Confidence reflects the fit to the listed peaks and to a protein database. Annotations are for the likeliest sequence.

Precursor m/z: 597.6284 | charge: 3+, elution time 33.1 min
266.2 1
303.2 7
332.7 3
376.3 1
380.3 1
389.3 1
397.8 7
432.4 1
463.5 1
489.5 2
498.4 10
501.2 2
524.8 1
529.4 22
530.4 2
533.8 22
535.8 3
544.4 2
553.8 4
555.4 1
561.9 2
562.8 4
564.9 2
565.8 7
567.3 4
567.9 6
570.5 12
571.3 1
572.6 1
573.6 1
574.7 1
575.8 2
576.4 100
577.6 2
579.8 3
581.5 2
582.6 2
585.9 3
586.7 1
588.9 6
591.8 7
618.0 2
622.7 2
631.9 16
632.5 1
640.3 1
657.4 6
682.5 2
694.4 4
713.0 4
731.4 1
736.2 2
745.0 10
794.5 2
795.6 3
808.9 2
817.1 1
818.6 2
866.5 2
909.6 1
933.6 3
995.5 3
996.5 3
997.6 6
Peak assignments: y2 +QR 303.2; y4 +PE 529.4; y5 +Q 657.4; y6 +H 794.5; y6^2+ 397.8; y8 +SD 996.5; b3 +[+229.1629]-GM[+15.9949]F 581.5; b4 +T 682.5; b5 +I 795.6; b7 +SD 997.6; b8^2+ +H 567.9; b9^2+ +Q 631.9; b11^2+ +PE 745.0; b12^2+ +Q 808.9; y4 M+1 530.4
Best candidate: [+229.1629]-GM[+15.9949]FTISDHQPEQR, 99%
Theoretical neutral mass: 1789.8620 Da; Precursor error: +0.8 ppm; Intensity explained: 28%; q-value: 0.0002; Protein match: Pericentrin (PCNT, O95613); Position in protein: 170-182; Taxon: Homo sapiens; Observed mass: 1789.863 Da

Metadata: In terms of species, the sample is from Homo sapiens. Experimental condition: run type: fraction series; strain: Jurkat; material: cells; health: T-cell acute lymphoblastic leukemia cell line; time: 4 hours; tmt channels: vehicle (DMSO) x3, ALV1 1 µM, ALV2 1 µM; fraction: 20. The peptides result from digestion with trypsin. Instrument and fragmentation method: Orbitrap Fusion Lumos, CID. The fragment scans are low resolution (about ±0.5 m/z).